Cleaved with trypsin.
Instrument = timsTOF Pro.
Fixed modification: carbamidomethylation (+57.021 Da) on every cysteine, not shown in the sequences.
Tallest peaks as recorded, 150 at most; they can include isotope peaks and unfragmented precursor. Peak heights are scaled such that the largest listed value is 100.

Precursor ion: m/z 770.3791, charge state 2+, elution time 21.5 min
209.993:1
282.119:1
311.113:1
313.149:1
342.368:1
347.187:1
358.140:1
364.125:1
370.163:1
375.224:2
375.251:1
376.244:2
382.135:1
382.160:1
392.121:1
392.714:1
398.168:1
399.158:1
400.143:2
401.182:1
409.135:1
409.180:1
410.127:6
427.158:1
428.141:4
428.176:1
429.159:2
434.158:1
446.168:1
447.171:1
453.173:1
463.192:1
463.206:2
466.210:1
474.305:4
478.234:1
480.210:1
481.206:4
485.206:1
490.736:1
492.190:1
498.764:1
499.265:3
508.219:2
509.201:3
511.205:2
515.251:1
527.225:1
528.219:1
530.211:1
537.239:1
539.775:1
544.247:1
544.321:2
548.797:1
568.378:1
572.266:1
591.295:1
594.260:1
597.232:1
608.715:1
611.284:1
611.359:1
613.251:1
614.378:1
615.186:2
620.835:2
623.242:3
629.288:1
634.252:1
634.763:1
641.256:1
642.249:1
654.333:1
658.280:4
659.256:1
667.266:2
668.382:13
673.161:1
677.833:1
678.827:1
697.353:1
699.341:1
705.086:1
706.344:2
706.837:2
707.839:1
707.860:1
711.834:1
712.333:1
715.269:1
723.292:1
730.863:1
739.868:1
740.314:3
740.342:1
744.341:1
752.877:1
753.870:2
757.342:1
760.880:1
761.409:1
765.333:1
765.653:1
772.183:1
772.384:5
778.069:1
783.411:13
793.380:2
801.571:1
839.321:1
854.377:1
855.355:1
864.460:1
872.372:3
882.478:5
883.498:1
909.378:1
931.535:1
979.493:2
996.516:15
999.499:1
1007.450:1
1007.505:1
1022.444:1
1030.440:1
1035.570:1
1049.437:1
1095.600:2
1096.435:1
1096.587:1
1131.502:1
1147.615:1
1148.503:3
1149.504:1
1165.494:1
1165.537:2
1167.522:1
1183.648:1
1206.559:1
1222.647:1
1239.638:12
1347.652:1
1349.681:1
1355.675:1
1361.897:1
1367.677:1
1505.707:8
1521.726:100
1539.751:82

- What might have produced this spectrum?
  QGDGSVNVDGHVTVR (confidence 99%)

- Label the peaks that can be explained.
  b4 358.14 | internal VDGH 409.18 | b5-H2O 427.16 | b5-NH3 428.14 | y4 474.31 | y9++ 498.76 | y10-NH3++ 539.78 | y5 611.36 | b7-NH3 641.26 | b7 658.28 | y6 668.38 | y13++ 677.83 | y14-H2O++ 697.35 | y14++ 706.34 | b8-NH3 740.31 | b8 757.34 | y7 783.41 | b9-H2O 854.38 | b9-NH3 855.36 | y8-H2O 864.46 | b9 872.37 | y8 882.48 | y9-NH3 979.49 | y9 996.52 | b11-NH3 1049.44 | y10 1095.60 | b12-NH3 1148.50 | b12-NH3 13C 1149.50 | b12 1165.54 | y12 1239.64 | b14-H2O 1347.65 | prec 1539.75

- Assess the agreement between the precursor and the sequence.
  Theoretical m/z = 770.3791, thus error = -0.1 ppm.

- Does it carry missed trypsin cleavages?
  Zero.

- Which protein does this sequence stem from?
  Magnesium and cobalt efflux protein corB (CCNA_03112, A0A0H3CDZ1), residues 346 to 360.